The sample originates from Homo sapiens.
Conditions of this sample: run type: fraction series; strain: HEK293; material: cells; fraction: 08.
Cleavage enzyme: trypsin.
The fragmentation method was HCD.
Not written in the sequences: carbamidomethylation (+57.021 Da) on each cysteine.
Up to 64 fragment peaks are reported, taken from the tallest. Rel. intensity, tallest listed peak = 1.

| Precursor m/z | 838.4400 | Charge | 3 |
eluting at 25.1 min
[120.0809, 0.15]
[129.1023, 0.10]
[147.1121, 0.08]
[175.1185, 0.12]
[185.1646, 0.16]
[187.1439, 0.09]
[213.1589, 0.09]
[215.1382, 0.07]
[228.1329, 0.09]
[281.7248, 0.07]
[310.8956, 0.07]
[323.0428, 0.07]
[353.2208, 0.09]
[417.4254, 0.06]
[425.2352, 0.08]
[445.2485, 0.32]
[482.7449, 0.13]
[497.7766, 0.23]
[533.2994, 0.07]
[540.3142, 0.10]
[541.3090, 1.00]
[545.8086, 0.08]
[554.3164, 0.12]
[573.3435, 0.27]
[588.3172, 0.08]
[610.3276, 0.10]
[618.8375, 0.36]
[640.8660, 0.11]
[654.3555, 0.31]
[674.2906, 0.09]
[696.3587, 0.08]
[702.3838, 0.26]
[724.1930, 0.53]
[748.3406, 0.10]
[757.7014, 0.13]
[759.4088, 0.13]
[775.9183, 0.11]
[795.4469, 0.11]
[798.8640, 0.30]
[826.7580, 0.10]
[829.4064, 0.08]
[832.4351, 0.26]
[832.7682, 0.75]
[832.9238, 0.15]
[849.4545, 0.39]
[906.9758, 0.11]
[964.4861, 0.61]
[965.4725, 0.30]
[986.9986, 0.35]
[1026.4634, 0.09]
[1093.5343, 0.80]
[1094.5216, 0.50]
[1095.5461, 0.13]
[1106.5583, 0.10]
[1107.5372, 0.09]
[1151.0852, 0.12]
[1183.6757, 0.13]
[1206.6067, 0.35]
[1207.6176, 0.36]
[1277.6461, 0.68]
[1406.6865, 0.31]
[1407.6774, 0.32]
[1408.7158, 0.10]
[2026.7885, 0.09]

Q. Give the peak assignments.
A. immonium F = 120.0809 | y1 = 175.1185 | a2 = 185.1646 | b2 = 213.1589 | int(NL) = 228.1329 | y8^2 = 425.2352 | y5 = 445.2485 | y9^2 = 482.7449 | b9^2 = 497.7766 | b5 = 541.3090 | b10-NH3^2 = 545.8086 | b10^2 = 554.3164 | y6 = 573.3435 | b11-NH3^2 = 610.3276 | b11^2 = 618.8375 | b12^2 = 654.3555 | y7 = 702.3838 | p-H2O^3 = 832.4351 | p-NH3^3 = 832.7682 | b15^2 = 832.9238 | y8 = 849.4545 | y9 = 964.4861 | y18^2 = 986.9986 | y10 = 1093.5343 | y21^2 = 1151.0852 | y11 = 1206.6067 | y11+i = 1207.6176 | y12 = 1277.6461 | y13 = 1406.6865

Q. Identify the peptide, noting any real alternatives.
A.
* LVGRDPKNNLEALEDFEKAAGAR (confidence 0.99)

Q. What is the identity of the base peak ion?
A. Assignment for m/z 541.3090: b5, i.e. the first 5 residues (LVGRD), charge 1+.

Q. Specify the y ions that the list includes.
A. y1, y5, y6, y7, y8, y9, y10, y11, y12, y13, y18 and y21.